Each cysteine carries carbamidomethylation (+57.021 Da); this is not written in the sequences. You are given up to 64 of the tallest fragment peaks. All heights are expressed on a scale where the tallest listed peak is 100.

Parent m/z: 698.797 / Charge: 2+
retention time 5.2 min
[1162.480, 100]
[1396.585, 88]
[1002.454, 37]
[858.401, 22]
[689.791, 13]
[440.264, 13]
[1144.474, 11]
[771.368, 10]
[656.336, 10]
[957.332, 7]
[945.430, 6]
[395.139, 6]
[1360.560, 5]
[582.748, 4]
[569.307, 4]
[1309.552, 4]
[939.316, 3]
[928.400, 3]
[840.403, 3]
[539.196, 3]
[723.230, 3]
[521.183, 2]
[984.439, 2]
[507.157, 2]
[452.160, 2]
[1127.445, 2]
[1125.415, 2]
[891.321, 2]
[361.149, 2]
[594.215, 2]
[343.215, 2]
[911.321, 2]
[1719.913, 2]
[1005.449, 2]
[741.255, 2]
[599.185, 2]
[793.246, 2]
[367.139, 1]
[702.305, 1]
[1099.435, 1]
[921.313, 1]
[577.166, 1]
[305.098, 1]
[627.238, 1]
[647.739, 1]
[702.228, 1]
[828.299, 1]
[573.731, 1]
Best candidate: SFCGSSDSEPAPR
Confidence: 0.99
PTMs: only the fixed ones; Monoisotopic mass: 1395.5725 Da; Explained intensity: 90%; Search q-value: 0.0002; Cleavage: one end was not made by the enzyme; Stretches of unproven order: P12-R13
Matched peaks:
[1162.480, 100] (y11)
[1396.585, 88] (precursor)
[1002.454, 37] (y10)
[858.401, 22] (y8)
[689.791, 13] (precursor-H2O^2+)
[440.264, 13] (y4)
[1144.474, 11] (y11-H2O)
[771.368, 10] (y7)
[656.336, 10] (y6)
[957.332, 7] (b9)
[945.430, 6] (y9)
[395.139, 6] (b3)
[1360.560, 5] (unknown)
[582.748, 4] (unknown)
[569.307, 4] (y5)
[1309.552, 4] (y12)
[939.316, 3] (b9-H2O)
[928.400, 3] (y9-NH3)
[840.403, 3] (unknown)
[539.196, 3] (b5)
[723.230, 3] (unknown)
[521.183, 2] (b5-H2O)
[984.439, 2] (y10-H2O)
[507.157, 2] (unknown)
[452.160, 2] (b4)
[1127.445, 2] (unknown)
[1125.415, 2] (b11)
[891.321, 2] (unknown)
[361.149, 2] (unknown)
[594.215, 2] (unknown)
[343.215, 2] (y3)
[911.321, 2] (unknown)
[1719.913, 2] (unknown)
[1005.449, 2] (unknown)
[741.255, 2] (b7)
[599.185, 2] (unknown)
[793.246, 2] (unknown)
[367.139, 1] (a3)
[702.305, 1] (unknown)
[1099.435, 1] (unknown)
[921.313, 1] (unknown)
[577.166, 1] (unknown)
[305.098, 1] (unknown)
[627.238, 1] (unknown)
[647.739, 1] (unknown)
[702.228, 1] (unknown)
[828.299, 1] (b8)
[573.731, 1] (unknown)

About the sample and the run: Sample source (organism): Phytophthora nicotianae. Sample details: material: zoospore flagella membrane fraction; time: zoospore stage; medium: V8 liquid medium, then 2% water agar for 7 days, zoospores released in water; extract: membrane-enriched (Mem-PER), SDS-PAGE gel band in-gel tryptic digest. The proteins underwent trypsin digestion. The instrument in this experiment was timsTOF Pro.